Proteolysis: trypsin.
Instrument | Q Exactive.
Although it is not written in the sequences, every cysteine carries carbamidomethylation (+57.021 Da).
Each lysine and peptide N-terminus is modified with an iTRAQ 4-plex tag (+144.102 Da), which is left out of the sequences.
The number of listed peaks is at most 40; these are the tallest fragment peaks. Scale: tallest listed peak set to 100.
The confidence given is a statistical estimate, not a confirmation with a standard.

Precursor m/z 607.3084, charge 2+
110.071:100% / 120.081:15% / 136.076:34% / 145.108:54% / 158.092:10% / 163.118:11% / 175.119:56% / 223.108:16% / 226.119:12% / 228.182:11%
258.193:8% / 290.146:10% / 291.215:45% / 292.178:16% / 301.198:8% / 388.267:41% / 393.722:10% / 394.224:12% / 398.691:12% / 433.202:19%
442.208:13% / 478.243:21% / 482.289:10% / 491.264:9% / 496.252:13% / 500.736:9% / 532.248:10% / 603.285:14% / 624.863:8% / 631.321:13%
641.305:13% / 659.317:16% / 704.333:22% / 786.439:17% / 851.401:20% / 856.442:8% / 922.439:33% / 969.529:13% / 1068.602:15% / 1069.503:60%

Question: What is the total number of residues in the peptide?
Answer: 10 residues long.

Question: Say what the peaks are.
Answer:
m/z 175.119: y1
m/z 290.146: y2
m/z 532.248: y5
m/z 603.285: y6
m/z 704.333: y7
m/z 851.401: y8
m/z 922.439: y9
m/z 292.178: b1
m/z 158.092: y1-NH3
m/z 482.289: a3
m/z 120.081: Imm-F
m/z 145.108: tag ion

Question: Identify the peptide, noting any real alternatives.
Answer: FAFTAGGQDR (very high, 99%)

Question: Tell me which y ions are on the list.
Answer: y1, y2, y5, y6, y7, y8 and y9.

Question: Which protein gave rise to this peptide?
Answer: Cilia- and flagella-associated protein 251 (Cfap251, E9Q743), residues 1055 to 1064.